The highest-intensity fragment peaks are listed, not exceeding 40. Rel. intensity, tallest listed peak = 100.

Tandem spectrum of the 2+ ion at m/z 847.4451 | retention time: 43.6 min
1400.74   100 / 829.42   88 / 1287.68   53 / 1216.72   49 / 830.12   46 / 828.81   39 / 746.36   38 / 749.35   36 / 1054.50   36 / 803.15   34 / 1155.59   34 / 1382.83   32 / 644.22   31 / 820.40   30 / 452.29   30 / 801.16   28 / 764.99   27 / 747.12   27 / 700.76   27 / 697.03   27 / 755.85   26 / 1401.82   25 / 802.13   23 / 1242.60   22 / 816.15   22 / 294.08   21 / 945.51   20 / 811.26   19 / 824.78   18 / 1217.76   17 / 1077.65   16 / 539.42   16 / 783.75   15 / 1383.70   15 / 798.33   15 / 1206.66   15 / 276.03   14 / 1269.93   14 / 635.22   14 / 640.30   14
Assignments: 294.08 -> y2, 749.35 -> y7, 1054.50 -> y10, 1155.59 -> y11, 1242.60 -> y12, 452.29 -> b4, 539.42 -> b5, 640.30 -> b6, 798.33 -> b8, 945.51 -> b9, 1216.72 -> b12, 1287.68 -> b13, 1400.74 -> b14, 276.03 -> y2-H2O, 1382.83 -> b14-H2O, 1217.76 -> b12 iso1, 1401.82 -> b14 iso1
Best match: IQPLSTGTM[Oxidation]TGLAIQF
Match confidence: 99%
Theoretical neutral mass: 1692.8757 Da
Cleavages seen: 8 of 15
Protein: Matrilin-1 (MATN1, P21941)
Position in protein: 111-126
Protein's organism: Homo sapiens
Peptide ends: one end was not made by the enzyme
Residues the ladder does not order: I1-L4, G7-T8, T10-L12, Q15-F16

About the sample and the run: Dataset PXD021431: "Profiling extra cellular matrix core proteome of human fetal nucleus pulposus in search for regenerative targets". This sample is of Homo sapiens origin. About 200 mg nucleus pulposus tissue extracted with RIPA and 2% SDS buffers, organic-solvent cleanup, 10% SDS-PAGE pre-fractionation, in-gel tryptic digestion, label-free ESI-LC-MS/MS on an LTQ Orbitrap Velos. Sample conditions: material: nucleus pulposus tissue; extract: total protein (RIPA and 2% SDS), SDS-PAGE pre-fractionated. The sample was digested using trypsin. The fragmentation method was CID, and the measurements were made on LTQ Orbitrap Velos. Fragments were measured at unit resolution, so match them within 0.5 m/z.